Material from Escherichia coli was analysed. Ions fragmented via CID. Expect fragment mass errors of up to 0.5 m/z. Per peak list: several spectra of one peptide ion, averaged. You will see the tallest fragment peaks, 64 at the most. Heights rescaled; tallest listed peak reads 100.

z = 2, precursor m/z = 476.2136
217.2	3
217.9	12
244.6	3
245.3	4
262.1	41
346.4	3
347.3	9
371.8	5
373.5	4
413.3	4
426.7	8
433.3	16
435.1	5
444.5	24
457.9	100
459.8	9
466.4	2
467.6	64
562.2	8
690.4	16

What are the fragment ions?
346.4  y3 +QAK
433.3  y4 +S
217.2  y4^2
690.4  y6 +EQ
262.1  b2 +M[Oxidation]N
467.6  p-H2O^2

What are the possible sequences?
M[Oxidation]NEQSQAK [near certain, 99%]

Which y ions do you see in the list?
y3, y4 and y6.

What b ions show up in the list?
b2.